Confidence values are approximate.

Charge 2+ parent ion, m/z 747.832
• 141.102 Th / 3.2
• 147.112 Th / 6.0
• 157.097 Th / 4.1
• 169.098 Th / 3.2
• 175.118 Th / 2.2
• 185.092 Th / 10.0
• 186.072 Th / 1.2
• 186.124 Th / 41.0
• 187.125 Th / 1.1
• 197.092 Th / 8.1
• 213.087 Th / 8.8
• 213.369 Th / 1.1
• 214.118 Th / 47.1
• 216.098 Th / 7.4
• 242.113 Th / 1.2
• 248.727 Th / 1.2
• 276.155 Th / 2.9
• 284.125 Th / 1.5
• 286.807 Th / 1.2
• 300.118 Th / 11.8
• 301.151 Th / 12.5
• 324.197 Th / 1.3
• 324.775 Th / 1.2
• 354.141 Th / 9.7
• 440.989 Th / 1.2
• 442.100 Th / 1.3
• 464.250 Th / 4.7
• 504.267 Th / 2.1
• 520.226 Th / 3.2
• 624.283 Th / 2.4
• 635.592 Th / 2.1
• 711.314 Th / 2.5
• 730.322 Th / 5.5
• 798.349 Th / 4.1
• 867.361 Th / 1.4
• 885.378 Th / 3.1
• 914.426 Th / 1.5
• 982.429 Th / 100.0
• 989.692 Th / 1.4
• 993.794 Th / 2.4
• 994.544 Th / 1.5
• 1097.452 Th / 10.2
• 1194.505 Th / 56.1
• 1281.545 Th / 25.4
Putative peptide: NVSPDPSSSC[+57.0215]GPYK, probability 99%
Chemical formula: C62H95N17O24S; Calculated monoisotopic mass: 1493.6457 Da; Share of listed intensity explained: 86%; Backbone bonds with an ion: 10 of 13; Source protein: Putative N(4)-(beta-N-acetylglucosaminyl)-L-asparaginase (R04B3.2, Q21697); Location: 168-181; Organism: Caenorhabditis elegans
Identified fragments:
982.429,y9
1194.505,y11
214.118,b2
186.124,a2
1281.545,y12
301.151,b3
300.118,internal SPD
1097.452,y10
185.092,internal SP
213.087,internal PD
197.092,b2-NH3
147.112,y1
464.250,y4
798.349,y7
157.097,internal SP-CO
885.378,y8
711.314,y6
624.283,y5
284.125,b3-NH3
867.361,y8-H2O
187.125,a2 iso1

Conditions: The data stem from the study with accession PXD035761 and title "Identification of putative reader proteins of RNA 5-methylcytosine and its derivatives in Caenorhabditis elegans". The specimen is from Caenorhabditis elegans. Digestion was done with trypsin. The data come from Q Exactive. Where isotope peaks gave a fragment's charge, it was converted to its singly charged m/z.